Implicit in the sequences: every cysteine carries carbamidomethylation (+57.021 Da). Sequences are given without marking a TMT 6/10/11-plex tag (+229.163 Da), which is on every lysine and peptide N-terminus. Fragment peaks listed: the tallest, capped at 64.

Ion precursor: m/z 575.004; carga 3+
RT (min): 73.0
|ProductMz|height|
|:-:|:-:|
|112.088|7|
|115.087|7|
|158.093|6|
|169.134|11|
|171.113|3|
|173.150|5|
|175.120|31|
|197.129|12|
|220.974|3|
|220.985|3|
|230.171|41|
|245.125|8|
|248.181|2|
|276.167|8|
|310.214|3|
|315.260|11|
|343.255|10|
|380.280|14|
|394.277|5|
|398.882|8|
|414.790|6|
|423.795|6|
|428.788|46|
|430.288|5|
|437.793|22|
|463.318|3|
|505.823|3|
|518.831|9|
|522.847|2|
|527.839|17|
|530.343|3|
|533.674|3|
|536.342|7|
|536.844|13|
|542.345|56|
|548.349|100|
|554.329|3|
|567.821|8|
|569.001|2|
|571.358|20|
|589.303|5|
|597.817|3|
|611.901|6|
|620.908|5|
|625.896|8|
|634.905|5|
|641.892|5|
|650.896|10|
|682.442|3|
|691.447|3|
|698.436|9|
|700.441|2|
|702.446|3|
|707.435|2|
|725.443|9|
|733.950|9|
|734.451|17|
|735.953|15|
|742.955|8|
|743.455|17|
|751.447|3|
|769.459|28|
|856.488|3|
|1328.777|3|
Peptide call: LSKS[+79.9663]PTPVLSR [0.98]
Modified residues: phosphorylation on S4 | Elemental formula: C68[13C]8H134N17[15N]2O23P | Calculated monoisotopic mass: 1721.9847 Da | Matched intensity: 46% | Source protein: Sorbin and SH3 domain-containing protein 1 (Sorbs1, Q62417) | Residues: 704-714 | Protein's organism: Mus musculus | Stretches of unproven order: P5-T6, P7-S10
Fragment annotation: 175.120 -> y1, 571.358 -> y5, 769.459 -> y7, 343.255 -> b1, 430.288 -> b2, 394.277 -> b3^2, 158.093 -> y1-NH3, 245.125 -> y2-NH3, 554.329 -> y5-NH3, 751.447 -> y7-H2O, 641.892 -> y10-H3PO4^2, 428.788 -> b4-H3PO4^2, 527.839 -> b6-H3PO4^2, 567.821 -> b6-H2O^2, 625.896 -> b8-H3PO4^2, 682.442 -> b9-H3PO4^2, 315.260 -> a1, 542.345 -> precursor-H3PO4^3, 569.001 -> precursor-H2O^3, 310.214 -> PVL internal, 112.088 -> imm(R-NH3), 230.171 -> intact tag

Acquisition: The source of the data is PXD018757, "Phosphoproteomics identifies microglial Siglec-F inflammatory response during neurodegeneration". Organism of origin: Mus musculus. Sample conditions: method: TMT labelled, phosphopeptide enrichment, LC-MS/MS. Digestion was done with trypsin. Note that fragmentation was by HCD.